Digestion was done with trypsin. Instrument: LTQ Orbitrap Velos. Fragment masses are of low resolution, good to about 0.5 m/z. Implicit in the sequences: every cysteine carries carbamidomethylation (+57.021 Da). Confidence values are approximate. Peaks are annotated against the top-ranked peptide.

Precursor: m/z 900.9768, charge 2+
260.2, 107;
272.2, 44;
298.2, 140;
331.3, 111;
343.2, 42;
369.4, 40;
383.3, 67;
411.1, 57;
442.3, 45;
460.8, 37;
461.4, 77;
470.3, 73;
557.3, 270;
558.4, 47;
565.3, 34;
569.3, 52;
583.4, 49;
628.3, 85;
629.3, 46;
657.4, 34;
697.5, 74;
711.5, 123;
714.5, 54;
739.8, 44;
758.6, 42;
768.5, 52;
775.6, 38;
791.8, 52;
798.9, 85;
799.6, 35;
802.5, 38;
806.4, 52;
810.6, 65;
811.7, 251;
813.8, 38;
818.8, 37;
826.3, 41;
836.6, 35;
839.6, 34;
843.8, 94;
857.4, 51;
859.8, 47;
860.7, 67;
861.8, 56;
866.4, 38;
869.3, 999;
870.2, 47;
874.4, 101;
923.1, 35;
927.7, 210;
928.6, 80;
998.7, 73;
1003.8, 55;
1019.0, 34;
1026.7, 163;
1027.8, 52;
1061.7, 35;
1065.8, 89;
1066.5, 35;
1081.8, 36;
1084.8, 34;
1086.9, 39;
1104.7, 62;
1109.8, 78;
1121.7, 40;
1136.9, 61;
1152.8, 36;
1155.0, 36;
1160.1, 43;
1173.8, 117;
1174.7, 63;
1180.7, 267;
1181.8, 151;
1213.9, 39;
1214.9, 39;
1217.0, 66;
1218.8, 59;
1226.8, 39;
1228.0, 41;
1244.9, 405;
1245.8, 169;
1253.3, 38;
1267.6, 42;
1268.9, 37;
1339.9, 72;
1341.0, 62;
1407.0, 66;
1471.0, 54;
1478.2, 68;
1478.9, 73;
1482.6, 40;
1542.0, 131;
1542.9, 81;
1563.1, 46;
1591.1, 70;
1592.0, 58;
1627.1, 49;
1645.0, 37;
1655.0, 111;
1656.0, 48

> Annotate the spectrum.
y2 +IK 260.2, y3 +A 331.3, y5 +PE 557.3, y6 +A 628.3, y7 +M[Oxidation] 775.6, y8 +V 874.4, y10 +TE 1104.7, y11 +N 1218.8, y15(2+) 843.8, b2 +DR 272.2, b4 +VV 470.3, b5 +L 583.4, b6 +N 697.5, b7 +T 798.9, b8 +E 927.7, b9 +V 1026.7, b10 +M[Oxidation] 1173.8, b11 +A 1244.9, b13 +PE 1471.0, b14 +A 1542.0, b15 +I 1655.0, b11-H2O 1226.8, a3 343.2, y5 M+1 558.4, y6 M+1 629.3, b8 M+1 928.6, b9 M+1 1027.8, b10 M+1 1174.7, b11 M+1 1245.8, b14 M+1 1542.9, b15 M+1 1656.0

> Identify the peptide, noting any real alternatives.
DRVVLNTEVM[Oxidation]APEAIK (prob. 0.99)